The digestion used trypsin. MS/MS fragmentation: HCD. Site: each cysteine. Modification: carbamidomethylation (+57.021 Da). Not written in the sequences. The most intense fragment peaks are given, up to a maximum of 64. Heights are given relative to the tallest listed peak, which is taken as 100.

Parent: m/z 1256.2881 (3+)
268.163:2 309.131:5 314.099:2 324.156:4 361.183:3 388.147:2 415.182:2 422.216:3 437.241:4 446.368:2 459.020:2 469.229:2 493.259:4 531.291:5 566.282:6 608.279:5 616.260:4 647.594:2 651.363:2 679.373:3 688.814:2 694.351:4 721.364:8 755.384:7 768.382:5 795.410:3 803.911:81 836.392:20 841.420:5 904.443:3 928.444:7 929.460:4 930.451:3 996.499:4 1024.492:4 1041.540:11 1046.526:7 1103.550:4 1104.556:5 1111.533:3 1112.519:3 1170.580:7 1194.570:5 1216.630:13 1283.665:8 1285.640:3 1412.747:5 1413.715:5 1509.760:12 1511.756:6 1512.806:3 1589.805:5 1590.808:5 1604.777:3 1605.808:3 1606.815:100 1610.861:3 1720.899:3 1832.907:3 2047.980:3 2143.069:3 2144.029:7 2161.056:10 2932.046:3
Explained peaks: 361.18: y3 +GER; 531.29: y5 +GL; 694.35: y6 +Y; 841.42: y7 +F; 928.44: y8 +S; 1041.54: y9 +L; 1170.58: y10 +E; 1283.67: y11 +L; 1509.76: y13 +PE; 755.38: y13++; 1606.82: y14 +P; 803.91: y14++; 309.13: b3 +GHN; 422.22: b4 +I; 608.28: b6 +AD; 721.36: b7 +L; 836.39: b8 +D; 1046.53: b10 +PL; 1103.55: b11 +G; 1216.63: b12 +I; 2047.98: b20; 1024.49: b20++; 2161.06: b21 +I; 2144.03: b21-NH3; 324.16: internal PPE; 388.15: internal NSAD; 415.18: internal ADLD; 437.24: internal IPPE; 469.23: internal PELE; 566.28: internal PPELE; 1104.56: b11 isotope
Sequence: GHNIADLDPLGINSADLDDTIPPELELSFYGLGER 0.99
PTMs: none; Formula: C166H256N42O58; Mass error: +1.4 ppm; Explained intensity: 77%; Bonds covered: 19 of 34; Measured neutral mass: 3765.842 Da